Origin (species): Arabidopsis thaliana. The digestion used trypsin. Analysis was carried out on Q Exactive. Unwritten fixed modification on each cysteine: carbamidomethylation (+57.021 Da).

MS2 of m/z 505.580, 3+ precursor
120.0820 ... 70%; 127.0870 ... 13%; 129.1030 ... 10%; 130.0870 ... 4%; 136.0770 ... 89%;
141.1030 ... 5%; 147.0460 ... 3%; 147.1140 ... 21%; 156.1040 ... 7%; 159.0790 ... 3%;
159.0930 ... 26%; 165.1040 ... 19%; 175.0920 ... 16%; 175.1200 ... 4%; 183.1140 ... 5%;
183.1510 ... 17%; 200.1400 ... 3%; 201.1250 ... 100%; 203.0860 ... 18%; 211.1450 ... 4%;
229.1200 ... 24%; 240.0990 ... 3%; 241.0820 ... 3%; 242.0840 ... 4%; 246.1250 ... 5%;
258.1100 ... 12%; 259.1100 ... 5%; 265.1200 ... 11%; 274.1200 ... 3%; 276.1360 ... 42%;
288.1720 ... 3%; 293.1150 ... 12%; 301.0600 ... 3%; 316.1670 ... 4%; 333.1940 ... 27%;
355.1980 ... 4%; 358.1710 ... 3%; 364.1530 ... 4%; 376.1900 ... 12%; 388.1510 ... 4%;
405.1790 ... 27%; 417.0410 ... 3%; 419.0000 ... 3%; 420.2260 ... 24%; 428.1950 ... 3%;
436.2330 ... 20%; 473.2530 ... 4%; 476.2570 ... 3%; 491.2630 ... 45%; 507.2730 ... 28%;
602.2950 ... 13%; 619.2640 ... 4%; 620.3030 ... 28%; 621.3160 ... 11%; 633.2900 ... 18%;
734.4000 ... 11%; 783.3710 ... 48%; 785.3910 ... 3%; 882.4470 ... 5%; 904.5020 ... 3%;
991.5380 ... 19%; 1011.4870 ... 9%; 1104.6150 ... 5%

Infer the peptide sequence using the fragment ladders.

A precursor at m/z 505.580 with charge 3+ means a neutral mass of 1513.718 Da.

Start at 19.018 (water plus a proton) and follow the y series from the C-terminus:
y1 147.1140: +128.0962 = K
y2 333.1940: +186.0800 = W
y3 420.2260: +87.0320 = S
y4 491.2630: +71.0370 = A
y5 620.3030: +129.0400 = E
y6 783.3710: +163.0680 = Y
y7 882.4470: +99.0760 = V
y8 1011.4870: +129.0400 = E
The gap from the last y ion to the whole peptide (MH+) is 503.24, which corresponds to a gap, left open

b ladder, read from the N-terminal end, beginning with a proton (1.007):
b2 229.1200: +228.1127 = a gap that could be D + L/I, or E + V, or M + P
b3 376.1900: +147.0700 = F
b5 633.2900: +257.1000 = a gap that could be A + W, or C(+57.02) + P, or E + Q

The complement of y 1011.4870 lies 128.06 from b 376.1900: Q

So far the sequence reads (228.1127 Da)FQEVYEASWK, with masses in place of the unread parts.

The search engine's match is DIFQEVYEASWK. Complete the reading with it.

The gap of 228.1127 is DI, calculated 228.111.
Peptide mass: 1513.709 Da (calculated).

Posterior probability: 0.99
Marked peaks:
m/z 147.1140: y1
m/z 333.1940: y2
m/z 420.2260: y3
m/z 491.2630: y4
m/z 620.3030: y5
m/z 783.3710: y6
m/z 882.4470: y7
m/z 1011.4870: y8
m/z 229.1200: b2
m/z 376.1900: b3
m/z 633.2900: b5
m/z 129.1030: y1-H2O
m/z 130.0870: y1-NH3
m/z 316.1670: y2-NH3
m/z 473.2530: y4-H2O
m/z 602.2950: y5-H2O
m/z 201.1250: a2
m/z 159.0790: internal-AS
m/z 240.0990: internal-QE-H2O
m/z 246.1250: internal-SW-CO
m/z 258.1100: internal-QE
m/z 265.1200: internal-YE-CO
m/z 274.1200: internal-SW
m/z 276.1360: internal-FQ
m/z 293.1150: internal-YE
m/z 364.1530: internal-YEA
m/z 405.1790: internal-FQE
m/z 120.0820: immonium F
m/z 136.0770: immonium Y
m/z 159.0930: immonium W